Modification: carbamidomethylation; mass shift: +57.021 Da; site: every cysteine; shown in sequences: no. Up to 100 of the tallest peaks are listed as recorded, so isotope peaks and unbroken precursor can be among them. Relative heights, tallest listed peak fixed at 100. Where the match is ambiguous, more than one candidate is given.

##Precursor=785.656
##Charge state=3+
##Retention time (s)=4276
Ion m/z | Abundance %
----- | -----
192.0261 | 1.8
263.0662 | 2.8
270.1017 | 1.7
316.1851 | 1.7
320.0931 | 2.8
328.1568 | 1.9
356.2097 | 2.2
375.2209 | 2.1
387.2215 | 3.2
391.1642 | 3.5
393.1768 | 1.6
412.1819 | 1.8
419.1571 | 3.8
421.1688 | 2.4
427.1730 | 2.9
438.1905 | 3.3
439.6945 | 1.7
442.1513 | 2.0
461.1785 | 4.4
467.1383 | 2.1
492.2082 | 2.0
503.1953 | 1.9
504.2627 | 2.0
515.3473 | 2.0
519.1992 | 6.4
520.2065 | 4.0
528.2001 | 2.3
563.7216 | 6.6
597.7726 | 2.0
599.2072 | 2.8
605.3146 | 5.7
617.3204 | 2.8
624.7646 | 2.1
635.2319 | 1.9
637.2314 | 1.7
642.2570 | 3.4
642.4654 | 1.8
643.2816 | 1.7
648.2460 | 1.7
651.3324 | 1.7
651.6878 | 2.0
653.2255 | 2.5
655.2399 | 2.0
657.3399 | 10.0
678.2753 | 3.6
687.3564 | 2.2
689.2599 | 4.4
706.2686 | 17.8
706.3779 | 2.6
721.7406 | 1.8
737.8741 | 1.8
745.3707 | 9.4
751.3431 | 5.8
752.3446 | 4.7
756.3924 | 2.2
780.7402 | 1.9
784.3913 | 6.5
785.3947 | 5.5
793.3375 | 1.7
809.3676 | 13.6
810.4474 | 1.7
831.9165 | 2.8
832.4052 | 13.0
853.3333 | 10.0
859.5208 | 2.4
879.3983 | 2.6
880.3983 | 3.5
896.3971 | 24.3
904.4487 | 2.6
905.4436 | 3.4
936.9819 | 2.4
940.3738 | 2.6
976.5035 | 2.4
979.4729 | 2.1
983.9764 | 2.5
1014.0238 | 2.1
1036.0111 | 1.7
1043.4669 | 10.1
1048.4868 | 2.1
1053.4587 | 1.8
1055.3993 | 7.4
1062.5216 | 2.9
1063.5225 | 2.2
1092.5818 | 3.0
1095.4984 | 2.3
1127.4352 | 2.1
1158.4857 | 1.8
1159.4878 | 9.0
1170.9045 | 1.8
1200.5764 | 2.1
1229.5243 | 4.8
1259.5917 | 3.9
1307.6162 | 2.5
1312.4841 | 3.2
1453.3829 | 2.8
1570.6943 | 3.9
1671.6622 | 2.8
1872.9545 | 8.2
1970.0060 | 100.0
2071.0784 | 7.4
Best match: DM(ox)GVTDAFSDAADFSGM(ox)TEEVK
Probability correct: 0.99
Calculated monoisotopic mass: 2353.9566 Da
Cleavages seen: 16 of 21
Measured neutral mass: 2353.946 Da
Order taken from the database: D1-M2, T5-D6, G16-M17, E20-K22
Interpreted peaks:
m/z 896.3971: y8+
m/z 706.2686: b7+
m/z 809.3676: y7+
m/z 832.4052: y8-CH4SO+
m/z 1043.4669: y9+
m/z 853.3333: b8+
m/z 745.3707: y7-CH4SO+
m/z 1055.3993: b10+
m/z 605.3146: y5+
m/z 1229.5243: y11+
m/z 419.1571: b4+
m/z 678.2753: a7+
m/z 391.1642: a4+
m/z 1312.4841: b13+
m/z 263.0662: b2+
m/z 320.0931: b3+
m/z 940.3738: b9+
m/z 421.1688: internal DAFS
m/z 375.2209: y3+
m/z 979.4729: y9-CH4SO+
m/z 504.2627: y4+
m/z 635.2319: b6+
m/z 1158.4857: y10+
m/z 439.6945: y8-H2O++
Apparently also in the isolation window: ATITPPLPEETDTMTLEQLKK (3+), giving b4+ 387.2215, y7+ 859.5208, y16+ 1872.9545, y17+ 1970.0060

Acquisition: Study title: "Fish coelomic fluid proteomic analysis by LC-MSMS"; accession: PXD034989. Proteins were digested with trypsin. The instrument was timsTOF Pro.